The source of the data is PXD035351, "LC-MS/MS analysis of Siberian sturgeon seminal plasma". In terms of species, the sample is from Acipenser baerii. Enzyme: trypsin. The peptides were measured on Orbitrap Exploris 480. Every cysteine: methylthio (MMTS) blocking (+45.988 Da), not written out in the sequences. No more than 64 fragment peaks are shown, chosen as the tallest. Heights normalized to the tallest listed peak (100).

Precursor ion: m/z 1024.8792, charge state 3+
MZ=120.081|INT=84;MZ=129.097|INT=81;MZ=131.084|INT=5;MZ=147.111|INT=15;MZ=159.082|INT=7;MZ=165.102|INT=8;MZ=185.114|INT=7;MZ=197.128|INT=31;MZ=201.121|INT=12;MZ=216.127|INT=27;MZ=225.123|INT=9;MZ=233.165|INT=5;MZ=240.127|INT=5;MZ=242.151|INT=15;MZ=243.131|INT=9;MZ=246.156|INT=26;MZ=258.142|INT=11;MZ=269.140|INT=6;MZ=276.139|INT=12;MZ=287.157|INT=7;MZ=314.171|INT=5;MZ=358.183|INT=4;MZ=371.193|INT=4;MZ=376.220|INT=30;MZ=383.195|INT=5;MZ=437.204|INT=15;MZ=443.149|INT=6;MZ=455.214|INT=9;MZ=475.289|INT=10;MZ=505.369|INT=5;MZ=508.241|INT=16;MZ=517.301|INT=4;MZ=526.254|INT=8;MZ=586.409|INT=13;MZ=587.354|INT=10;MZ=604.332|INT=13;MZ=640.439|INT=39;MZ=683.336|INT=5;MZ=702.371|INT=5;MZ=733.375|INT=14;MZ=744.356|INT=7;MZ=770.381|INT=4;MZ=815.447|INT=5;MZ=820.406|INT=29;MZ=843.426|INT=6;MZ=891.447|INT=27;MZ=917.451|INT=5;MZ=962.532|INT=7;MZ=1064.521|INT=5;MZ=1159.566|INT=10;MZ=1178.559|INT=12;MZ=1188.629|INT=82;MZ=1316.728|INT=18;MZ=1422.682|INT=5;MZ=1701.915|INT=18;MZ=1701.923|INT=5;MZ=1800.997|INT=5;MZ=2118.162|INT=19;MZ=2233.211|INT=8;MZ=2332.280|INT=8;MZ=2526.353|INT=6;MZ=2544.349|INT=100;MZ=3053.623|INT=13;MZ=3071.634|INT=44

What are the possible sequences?
ELASKPDVDGFLVGGASLKPEFIDIIN(+0.98)AR
Probability: 95%

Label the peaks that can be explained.
2544.349	y24
120.081	imm(F)
1188.629	y10
246.156	y2
2118.162	y20
1701.915	y16
1316.728	y11
587.354	y5
1159.566	b11
225.123	b2-H2O
243.131	b2
2233.211	y21
2332.280	y22
962.532	y8
2526.353	y24-H2O
314.171	b3
1800.997	y17
815.447	y7
702.371	y6
383.195	b4-H2O
371.193	b7++
770.381	b16-NH3++